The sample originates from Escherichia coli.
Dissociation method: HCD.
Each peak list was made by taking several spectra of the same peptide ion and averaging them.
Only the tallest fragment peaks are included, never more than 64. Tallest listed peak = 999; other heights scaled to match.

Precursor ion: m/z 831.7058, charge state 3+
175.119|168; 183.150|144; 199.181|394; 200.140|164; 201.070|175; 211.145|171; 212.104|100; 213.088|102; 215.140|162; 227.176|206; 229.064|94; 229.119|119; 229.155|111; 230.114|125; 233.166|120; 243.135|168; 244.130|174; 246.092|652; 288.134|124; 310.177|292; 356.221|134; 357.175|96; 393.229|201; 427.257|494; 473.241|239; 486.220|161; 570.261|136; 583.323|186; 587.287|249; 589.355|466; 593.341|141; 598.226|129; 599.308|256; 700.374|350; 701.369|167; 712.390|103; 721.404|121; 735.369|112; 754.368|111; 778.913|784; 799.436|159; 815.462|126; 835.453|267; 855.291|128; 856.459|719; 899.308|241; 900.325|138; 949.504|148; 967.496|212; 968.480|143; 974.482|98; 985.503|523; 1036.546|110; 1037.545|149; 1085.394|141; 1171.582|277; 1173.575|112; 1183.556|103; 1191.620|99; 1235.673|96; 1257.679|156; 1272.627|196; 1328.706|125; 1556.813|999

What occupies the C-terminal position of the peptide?
Lysine, i.e. K.

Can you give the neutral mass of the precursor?
Result 2492.096 Da; calc: (m/z − 1.00728) × 3.

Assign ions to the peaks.
b(2)-NH3 = 229.064 | b(2) = 246.092 | y(2) = 310.177 | y(3) = 473.241 | y(4)-NH3 = 570.261 | y(4) = 587.287 | y(5) = 700.374 | y(5) 13C = 701.369 | y(6) = 799.436 | y(7) = 856.459 | y(8)-H2O = 967.496 | y(8)-NH3 = 968.480 | y(8) = 985.503 | y(9) = 1171.582 | y(10) = 1272.627

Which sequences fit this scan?
* MNIDTDTQW(no2)ATWEGVLNYYK, confident, 99%

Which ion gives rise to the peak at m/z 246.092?
That peak, m/z 246.092, is b(2): the first 2 residues (MN), charge 1+.

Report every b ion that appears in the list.
b2.

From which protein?
Fructose-bisphosphate aldolase class 2 (fbaA, P0AB71), residues 286 to 305.